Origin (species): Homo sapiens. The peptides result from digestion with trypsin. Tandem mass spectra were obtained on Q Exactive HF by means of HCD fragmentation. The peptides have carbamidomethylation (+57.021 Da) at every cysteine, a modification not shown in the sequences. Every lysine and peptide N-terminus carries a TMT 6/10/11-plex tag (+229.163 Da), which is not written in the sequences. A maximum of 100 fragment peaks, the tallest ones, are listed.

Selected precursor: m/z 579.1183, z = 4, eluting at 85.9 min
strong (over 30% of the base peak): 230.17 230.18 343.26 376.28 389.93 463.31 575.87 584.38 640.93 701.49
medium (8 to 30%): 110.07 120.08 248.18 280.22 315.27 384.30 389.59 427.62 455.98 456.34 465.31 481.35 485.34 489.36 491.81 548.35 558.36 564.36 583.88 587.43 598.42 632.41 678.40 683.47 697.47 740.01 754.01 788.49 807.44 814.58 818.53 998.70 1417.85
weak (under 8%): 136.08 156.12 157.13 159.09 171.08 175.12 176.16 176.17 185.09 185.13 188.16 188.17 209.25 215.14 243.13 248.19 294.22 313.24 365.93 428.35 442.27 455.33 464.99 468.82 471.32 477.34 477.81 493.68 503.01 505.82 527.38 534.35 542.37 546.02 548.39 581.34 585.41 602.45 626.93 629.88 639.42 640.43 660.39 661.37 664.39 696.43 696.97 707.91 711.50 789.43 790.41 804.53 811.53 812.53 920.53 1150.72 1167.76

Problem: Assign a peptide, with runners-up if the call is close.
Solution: KPLRVDLILENTSK
Match confidence: near certain

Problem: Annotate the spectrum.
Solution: {"584.38": "b6++", "389.93": "b6+++", "230.17": "intact tag", "376.28": "y1", "463.31": "y2", "640.93": "b7++", "575.87": "b6-NH3++", "697.47": "b8++", "564.36": "y3", "678.40": "y4", "465.31": "b8+++", "427.62": "b7+++", "632.41": "b7-NH3++", "754.01": "b9++", "807.44": "y5", "587.43": "b1", "818.53": "b10++", "661.37": "y4-NH3", "215.14": "LE-CO internal", "503.01": "b9+++", "790.41": "y5-NH3", "468.82": "b4-NH3++", "294.22": "b1++", "546.02": "b10+++", "581.34": "PLRVD internal", "789.43": "y5-H2O", "477.34": "b4++", "243.13": "LE internal", "660.39": "y4-H2O", "1167.76": "b6", "920.53": "y6"}

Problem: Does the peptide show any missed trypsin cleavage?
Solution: The missed-cleavage count is 1, with no cut after R4.

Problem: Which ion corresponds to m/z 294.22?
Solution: What appears at m/z 294.22 is b1++, namely the first residue (K), charge 2+.

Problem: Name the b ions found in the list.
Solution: b1, b4, b6, b7, b8, b9 and b10.

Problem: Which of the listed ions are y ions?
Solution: y1, y2, y3, y4, y5 and y6.